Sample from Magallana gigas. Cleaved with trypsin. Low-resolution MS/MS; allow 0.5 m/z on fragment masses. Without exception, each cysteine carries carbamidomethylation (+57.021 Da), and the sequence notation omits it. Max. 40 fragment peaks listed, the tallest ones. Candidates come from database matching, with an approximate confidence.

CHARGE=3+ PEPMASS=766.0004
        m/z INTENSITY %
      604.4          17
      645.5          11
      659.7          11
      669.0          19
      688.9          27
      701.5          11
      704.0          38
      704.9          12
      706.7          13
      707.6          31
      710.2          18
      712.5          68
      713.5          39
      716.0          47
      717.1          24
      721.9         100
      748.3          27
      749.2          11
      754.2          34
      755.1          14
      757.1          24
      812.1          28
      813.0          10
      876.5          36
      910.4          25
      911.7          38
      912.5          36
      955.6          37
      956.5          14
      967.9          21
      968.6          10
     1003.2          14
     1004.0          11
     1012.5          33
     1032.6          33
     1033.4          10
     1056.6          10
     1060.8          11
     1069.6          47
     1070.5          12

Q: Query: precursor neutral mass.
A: Take the m/z, subtract 1.00728, multiply what remains by 3, and you get 2294.979 Da.

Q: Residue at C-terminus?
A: That is aspartate (D).

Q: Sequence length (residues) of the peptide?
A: A total of 21 residues.

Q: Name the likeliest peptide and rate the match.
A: SANNSAESEAKPESKQEM[Oxidation]EVD [confident]

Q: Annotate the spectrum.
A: 604.4 -> y10^2, 704.0 -> y12^2 +AK, 812.1 -> y14^2 +SE, 876.5 -> y15^2 +E, 911.7 -> y16^2 +A, 955.6 -> y17^2 +S, 1012.5 -> y18^2 +N, 1069.6 -> y19^2 +N, 967.9 -> b18^2, 1032.6 -> b19^2 +E, 688.9 -> b19^3, 721.9 -> b20^3 +V, 748.3 -> y6-H2O, 757.1 -> b15-H2O^2, 749.2 -> y6-H2O iso1